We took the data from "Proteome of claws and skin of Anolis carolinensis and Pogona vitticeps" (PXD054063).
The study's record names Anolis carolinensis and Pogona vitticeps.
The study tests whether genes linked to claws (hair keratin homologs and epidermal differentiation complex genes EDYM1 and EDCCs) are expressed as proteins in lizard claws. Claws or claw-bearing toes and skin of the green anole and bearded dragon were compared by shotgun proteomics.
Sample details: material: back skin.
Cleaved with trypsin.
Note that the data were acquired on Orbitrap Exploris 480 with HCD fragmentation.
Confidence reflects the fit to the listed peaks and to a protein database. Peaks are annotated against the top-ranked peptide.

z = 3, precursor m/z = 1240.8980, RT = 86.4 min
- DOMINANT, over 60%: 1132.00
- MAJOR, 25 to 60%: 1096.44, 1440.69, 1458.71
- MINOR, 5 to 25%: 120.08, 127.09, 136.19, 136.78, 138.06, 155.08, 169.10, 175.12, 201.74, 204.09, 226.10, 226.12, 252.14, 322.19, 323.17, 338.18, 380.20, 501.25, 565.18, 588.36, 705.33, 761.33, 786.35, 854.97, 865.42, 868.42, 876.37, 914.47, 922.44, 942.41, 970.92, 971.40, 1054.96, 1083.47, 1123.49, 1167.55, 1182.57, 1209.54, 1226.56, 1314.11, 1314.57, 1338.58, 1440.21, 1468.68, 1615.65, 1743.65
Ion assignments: 175.12: y1; 338.18: y2; 501.25: y3; 761.33: y5; 876.37: y6; 1096.44: y8; 1209.54: y9; 1338.58: y10; 1615.65: y13; 942.41: y16(2+); 970.92: y17(2+); 1054.96: y19(2+); 1083.47: y20(2+); 1132.00: y21(2+); 1314.11: y25(2+); 786.35: b9; 1458.71: b17; 1123.49: y21-NH3(2+); 1440.69: b17-H2O; 127.09: int. GP-CO; 155.08: int. GP; 169.10: int. PA; 226.12: int. GPA; 252.14: int. GPP; 323.17: int. PGPA; 380.20: int. PGPAG
Shortlist:
1. GSQGSQGPSGPPGPPGLPGPAGPNGGGYEIGYDMEYYR, 0.90
Modified residues: none | Molecular formula: C163H234N44O55S | Monoisotopic mass: 3719.6587 Da | Error: +3.6 ppm | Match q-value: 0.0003 | Protein: Collagen alpha-2(I) chain (COL1A2, A0ABM5GML4) | Position in protein: 1062-1099 | Species: Pogona vitticeps | Measured neutral mass: 3719.672 Da | Order not fixed by the main ion series: G1-S9, G10-G13, P14-L17, P20-A21, P23-G25, G26-Y28, G31-Y32, M34-E35